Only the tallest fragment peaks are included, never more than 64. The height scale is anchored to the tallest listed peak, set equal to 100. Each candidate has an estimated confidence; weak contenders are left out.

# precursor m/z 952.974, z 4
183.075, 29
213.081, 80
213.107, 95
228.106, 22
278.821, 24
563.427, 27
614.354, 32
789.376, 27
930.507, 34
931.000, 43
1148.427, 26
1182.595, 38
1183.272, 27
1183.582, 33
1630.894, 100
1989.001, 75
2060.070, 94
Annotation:
mz,ion
183.08,b2-NH3
930.51,y17 2+
1630.89,y15
1989.00,y18
2060.07,y19
Top candidate: AQPPNLHLM[Oxidation]NLQNMMAEQTPSRPPNLPGQQGVQR
Certainty: very weak, 20%
Not ruled out: AQPPNLHLMNLQNMM[Oxidation]AEQTPSRPPNLPGQQGVQR [very weak, 20%]; AQPPNLHLMNLQNM[Oxidation]MAEQTPSRPPNLPGQQGVQR [very weak, 20%]
These differ only in where the modification sits.

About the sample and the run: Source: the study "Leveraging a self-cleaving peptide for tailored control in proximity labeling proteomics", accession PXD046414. Derived from Homo sapiens. Conditions of this sample: material: cells; extract: streptavidin pull-down of biotinylated proteins. The digesting enzyme was trypsin. The data come from Q Exactive HF. Multiply charged fragments may be listed at their singly charged m/z, since the data were charge-deconvoluted.